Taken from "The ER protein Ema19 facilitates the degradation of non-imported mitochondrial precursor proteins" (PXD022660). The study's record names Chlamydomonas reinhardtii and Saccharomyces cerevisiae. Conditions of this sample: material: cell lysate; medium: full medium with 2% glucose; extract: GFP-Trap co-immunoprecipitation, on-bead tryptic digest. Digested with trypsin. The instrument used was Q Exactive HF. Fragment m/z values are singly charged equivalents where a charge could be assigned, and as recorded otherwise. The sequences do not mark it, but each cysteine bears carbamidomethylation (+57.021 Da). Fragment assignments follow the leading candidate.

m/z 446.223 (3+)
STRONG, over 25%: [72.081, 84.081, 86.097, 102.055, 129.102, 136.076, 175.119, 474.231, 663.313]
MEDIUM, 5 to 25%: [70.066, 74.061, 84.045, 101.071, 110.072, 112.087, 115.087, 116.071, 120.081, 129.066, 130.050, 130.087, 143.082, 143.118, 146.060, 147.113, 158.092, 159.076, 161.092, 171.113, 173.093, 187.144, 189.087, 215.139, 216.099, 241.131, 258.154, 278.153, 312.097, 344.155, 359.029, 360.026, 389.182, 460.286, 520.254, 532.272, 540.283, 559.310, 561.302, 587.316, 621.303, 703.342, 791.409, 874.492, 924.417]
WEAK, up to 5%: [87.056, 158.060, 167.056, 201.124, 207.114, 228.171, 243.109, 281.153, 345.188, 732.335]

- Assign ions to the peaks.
  147.113 (y1), 74.061 (y1^2), 278.153 (y2), 520.254 (y4), 621.303 (y5), 258.154 (b2), 345.188 (b3), 474.231 (b4), 587.316 (b5), 129.102 (y1-H2O), 130.087 (y1-NH3), 389.182 (y3-NH3), 732.335 (y6-H2O), 241.131 (b2-NH3), 344.155 (int. TNQ), 84.045 (immonium E-H2O), 84.081 (immonium K-NH3), 86.097 (immonium L/I), 87.056 (immonium N), 101.071 (immonium Q), 102.055 (immonium E), 112.087 (immonium R-NH3)

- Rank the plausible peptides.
  TRSELETNQMK
Probability: 99%

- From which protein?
  ABC transporter ATP-binding protein ARB1 (ARB1, P40024, Saccharomyces cerevisiae), residues 314 to 324.